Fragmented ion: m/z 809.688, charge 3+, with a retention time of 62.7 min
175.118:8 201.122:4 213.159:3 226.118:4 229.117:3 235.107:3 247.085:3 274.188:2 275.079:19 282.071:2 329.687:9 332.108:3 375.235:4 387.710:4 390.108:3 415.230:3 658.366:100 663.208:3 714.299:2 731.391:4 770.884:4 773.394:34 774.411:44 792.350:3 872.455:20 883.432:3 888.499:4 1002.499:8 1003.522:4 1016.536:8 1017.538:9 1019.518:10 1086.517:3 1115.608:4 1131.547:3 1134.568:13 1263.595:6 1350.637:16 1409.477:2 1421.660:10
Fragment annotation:
175.12 → y1 +R
274.19 → y2 +V
375.24 → y3 +T
658.37 → y5 +PW
329.69 → y5²⁺
773.39 → y6 +D
872.46 → y7 +V
1019.52 → y8 +F
1134.57 → y9 +D
1263.60 → y10 +E
1350.64 → y11 +S
1421.66 → y12 +A
275.08 → b2 +NC(+57.02)
390.11 → b3 +D
663.21 → b6 +SDA
1002.50 → y8-NH3
247.09 → a2
201.12 → internal TV
332.11 → internal SED
415.23 → internal ATK(+114.04)
Peptide matches: {"NC(+57.02)DSDATK(+114.04)ASEDFVDPWTVR": "99%"}
Chemical formula: C101H151N29O39S
Calculated mass: 2426.0445 Da
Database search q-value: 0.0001
Protein's organism: Mus musculus
Measured neutral mass: 2426.042 Da
Residues the ladder does not order: N1-C2, S4-A6, T7-K8, P16-W17

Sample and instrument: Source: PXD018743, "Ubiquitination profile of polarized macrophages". The sample comes from Mus musculus. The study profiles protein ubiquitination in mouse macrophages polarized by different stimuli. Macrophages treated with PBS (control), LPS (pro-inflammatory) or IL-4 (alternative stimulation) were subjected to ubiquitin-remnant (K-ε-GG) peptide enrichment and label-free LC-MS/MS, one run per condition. Urea lysis, DTT reduction, iodoacetamide alkylation, trypsin digestion, C18 desalting, K-ε-GG antibody enrichment (PTMScan); nanoLC on 30 cm C18 column, Q Exactive Plus data-dependent top 10, positive mode. Protease: trypsin. Fragmented by HCD.